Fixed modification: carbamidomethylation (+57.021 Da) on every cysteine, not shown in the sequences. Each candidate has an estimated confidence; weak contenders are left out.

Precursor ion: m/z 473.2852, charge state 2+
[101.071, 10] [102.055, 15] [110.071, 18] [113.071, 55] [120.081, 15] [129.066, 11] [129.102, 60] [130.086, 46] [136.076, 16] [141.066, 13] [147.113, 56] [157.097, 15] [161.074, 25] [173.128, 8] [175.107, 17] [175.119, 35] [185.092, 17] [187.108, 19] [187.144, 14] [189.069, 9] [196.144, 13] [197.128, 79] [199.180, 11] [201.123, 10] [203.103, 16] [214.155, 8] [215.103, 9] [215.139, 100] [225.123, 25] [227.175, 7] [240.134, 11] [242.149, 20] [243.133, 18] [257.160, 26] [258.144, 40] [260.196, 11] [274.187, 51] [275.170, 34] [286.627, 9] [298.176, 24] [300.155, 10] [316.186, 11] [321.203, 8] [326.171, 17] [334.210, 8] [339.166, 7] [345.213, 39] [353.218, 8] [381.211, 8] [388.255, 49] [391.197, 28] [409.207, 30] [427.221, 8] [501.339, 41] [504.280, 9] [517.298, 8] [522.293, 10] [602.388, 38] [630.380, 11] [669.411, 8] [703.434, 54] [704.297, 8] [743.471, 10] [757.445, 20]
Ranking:
1. ELTTLLQK (confidence 0.85)
Mods: none
Molecular formula: C42H76N10O14
Error: +1.7 ppm
Explained intensity: 45%
Order not shown by the fragments: E1-L2
What each peak is:
ion	m/z
y1	147.113
y2	275.170
y3	388.255
y4	501.339
y5	602.388
y6	703.434
b2	243.133
y1-H2O	129.102
y1-NH3	130.086
y2-H2O	257.160
y2-NH3	258.144
b2-H2O	225.123
b3-H2O	326.171
b4-H2O	427.221
a1	102.055
a2	215.139
a3	316.186
immonium Q	101.071

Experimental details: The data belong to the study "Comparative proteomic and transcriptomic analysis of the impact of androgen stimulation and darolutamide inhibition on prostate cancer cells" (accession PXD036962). The sample under study is from Homo sapiens. Sample details: strain: VCaP; material: prostate cancer cell line. The peptides result from digestion with trypsin. Mass spectrometer Q Exactive Plus, fragmentation HCD.